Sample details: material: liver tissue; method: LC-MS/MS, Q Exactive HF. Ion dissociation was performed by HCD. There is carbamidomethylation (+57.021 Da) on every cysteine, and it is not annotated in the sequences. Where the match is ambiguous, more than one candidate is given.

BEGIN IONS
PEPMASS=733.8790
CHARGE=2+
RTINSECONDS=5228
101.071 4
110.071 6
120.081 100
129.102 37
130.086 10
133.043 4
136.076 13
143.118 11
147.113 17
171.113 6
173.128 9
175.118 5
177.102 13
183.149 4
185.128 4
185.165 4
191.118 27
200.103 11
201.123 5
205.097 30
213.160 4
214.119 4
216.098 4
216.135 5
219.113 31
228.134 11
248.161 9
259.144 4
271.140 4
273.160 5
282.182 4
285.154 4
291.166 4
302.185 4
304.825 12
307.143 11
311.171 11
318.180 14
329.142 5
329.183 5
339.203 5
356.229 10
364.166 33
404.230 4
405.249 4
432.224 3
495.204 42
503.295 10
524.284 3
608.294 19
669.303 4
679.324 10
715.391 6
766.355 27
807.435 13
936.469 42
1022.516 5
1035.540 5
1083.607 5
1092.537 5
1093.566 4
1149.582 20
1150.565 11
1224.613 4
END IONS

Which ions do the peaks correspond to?
147.113 -> y1 +K | 307.143 -> y2 +C | 364.166 -> y3 +G | 495.204 -> y4 +M | 608.294 -> y5 +I | 679.324 -> y6 +A | 766.355 -> y7 +S | 936.469 -> y9 +GL | 1035.540 -> y10 +V | 1092.537 -> y11 +G | 1149.582 -> y12 +G | 205.097 -> b2 +FG | 318.180 -> b3 +L | 432.224 -> b5 +GG | 129.102 -> y1-18 | 130.086 -> y1-17 | 177.102 -> a2 | 404.230 -> a5 | 143.118 -> internal GL-28 | 171.113 -> internal GL | 173.128 -> internal LS-28 | 185.128 -> internal AI | 201.123 -> internal LS | 214.119 -> internal GGV | 228.134 -> internal GLG | 271.140 -> internal GGVG | 285.154 -> internal GLGG | 329.183 -> internal GLSA | 120.081 -> immonium F | 133.043 -> immonium C(cam)

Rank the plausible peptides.
FGLGGVGLSAIMGCK
Estimated confidence: confident

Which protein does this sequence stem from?
Alcohol dehydrogenase 1A (ADH1A, P07327), residues 199 to 213.